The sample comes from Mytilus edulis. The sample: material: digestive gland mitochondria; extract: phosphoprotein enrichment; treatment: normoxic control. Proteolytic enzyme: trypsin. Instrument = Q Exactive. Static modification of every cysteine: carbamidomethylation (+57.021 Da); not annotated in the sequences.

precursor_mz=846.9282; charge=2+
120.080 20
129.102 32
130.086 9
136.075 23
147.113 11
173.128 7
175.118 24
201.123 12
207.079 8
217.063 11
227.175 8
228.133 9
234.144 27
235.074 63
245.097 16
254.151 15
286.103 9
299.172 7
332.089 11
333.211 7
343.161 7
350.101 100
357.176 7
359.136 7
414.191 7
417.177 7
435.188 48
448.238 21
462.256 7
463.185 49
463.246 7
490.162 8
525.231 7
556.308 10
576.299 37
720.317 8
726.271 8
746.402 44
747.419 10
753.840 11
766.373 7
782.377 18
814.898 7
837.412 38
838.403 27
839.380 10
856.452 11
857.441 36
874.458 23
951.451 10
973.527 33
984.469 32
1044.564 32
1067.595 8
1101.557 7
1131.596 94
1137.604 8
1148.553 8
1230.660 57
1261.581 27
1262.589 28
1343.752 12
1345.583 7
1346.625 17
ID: M(ox)SDIVSAVQGIQDVSK [0.99]
Theoretical neutral mass: 1691.8400 Da
Error: +1.1 ppm
Intensity explained: 66%
Bonds covered: 13 of 15
Taxon: Mytilus edulis
Precursor neutral mass: 1691.842 Da
Residues the ladder does not order: M1-S2, G10-I11
Explained peaks: 129.102 = y1-H2O; 130.086 = y1-NH3; 147.113 = y1; 207.079 = a2; 217.063 = b2-H2O; 228.133 = VQ internal; 234.144 = y2; 235.074 = b2; 286.103 = b3-CH4SO; 299.172 = AVQ internal; 332.089 = b3-H2O; 333.211 = y3; 343.161 = QDV internal; 350.101 = b3; 357.176 = IQD internal; 435.188 = a4; 448.238 = y4; 463.185 = b4; 576.299 = y5; 720.317 = b7; 746.402 = y7; 838.403 = p-NH3²⁺; 856.452 = y8-H2O; 857.441 = y8-NH3; 874.458 = y8; 973.527 = y9; 1044.564 = y10; 1131.596 = y11; 1230.660 = y12; 1343.752 = y13